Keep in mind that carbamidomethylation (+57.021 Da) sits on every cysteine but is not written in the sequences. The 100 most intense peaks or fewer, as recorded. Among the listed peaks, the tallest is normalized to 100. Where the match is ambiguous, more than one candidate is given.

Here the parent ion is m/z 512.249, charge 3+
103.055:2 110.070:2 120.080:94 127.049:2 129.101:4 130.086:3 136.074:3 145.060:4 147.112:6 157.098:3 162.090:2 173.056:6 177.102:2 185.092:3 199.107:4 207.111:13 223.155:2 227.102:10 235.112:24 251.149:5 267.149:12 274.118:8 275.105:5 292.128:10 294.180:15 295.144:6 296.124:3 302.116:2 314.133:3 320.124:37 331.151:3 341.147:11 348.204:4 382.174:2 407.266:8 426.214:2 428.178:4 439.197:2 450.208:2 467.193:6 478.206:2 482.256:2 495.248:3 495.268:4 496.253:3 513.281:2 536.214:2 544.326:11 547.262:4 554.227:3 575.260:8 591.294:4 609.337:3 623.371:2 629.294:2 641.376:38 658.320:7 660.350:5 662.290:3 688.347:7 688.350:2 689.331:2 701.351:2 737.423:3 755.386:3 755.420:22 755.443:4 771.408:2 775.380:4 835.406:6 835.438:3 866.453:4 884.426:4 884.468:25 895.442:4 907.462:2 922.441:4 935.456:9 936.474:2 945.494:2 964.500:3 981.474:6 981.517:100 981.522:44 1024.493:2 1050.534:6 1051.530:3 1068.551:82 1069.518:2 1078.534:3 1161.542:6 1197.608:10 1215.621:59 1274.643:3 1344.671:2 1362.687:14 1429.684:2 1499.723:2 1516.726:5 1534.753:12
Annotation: y1 at 147.112 | y2 at 294.180 | y3 at 407.266 | y4 at 544.326 | y5 at 641.376 | y6 at 755.420 | y7 at 884.468 | y8 at 981.517 | y9 at 1068.551 | y10 at 1215.621 | y11 at 1362.687 | b2 at 173.056 | b3 at 320.124 | b4 at 467.193 | b5 at 554.227 | y1-H2O at 129.101 | y1-NH3 at 130.086 | y7-H2O at 866.453 | y8-NH3 at 964.500 | y8-H2O^2 at 482.256 | y9-H2O at 1050.534 | y10-H2O at 1197.608 | y11-H2O at 1344.671 | y12-H2O^2 at 701.351 | b3-H2O at 302.116 | b5-H2O at 536.214 | a2 at 145.060 | a3 at 292.128 | a4 at 439.197 | int SP-CO at 157.098 | int SP at 185.092 | int PE-CO at 199.107 | int HL-CO at 223.155 | int PE at 227.102 | int HL at 251.149 | int FF-CO at 267.149 | int FF at 295.144 | int SPE-H2O at 296.124 | int SPE at 314.133 | int PEN at 341.147 | int PHL at 348.204 | int FFS at 382.174 | int SPEN at 428.178 | int ENPH at 478.206 | int PENPH at 575.260 | Imm-H at 110.070 | Imm-F at 120.080 | y9-H2O M+1 at 1051.530
Top candidate: DGFFSPENPHLFK - 0.99
Modifications: none
Elemental formula: C73H99N17O20
Calculated monoisotopic mass: 1533.7252 Da
Share of listed intensity explained: 72%
Taxon: Schistosoma haematobium
Measured neutral mass: 1533.725 Da

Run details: The specimen is from Schistosoma haematobium. Sample conditions: strain: Egyptian strain. Peptides were generated by digestion with trypsin. These spectra were measured on TripleTOF 5600.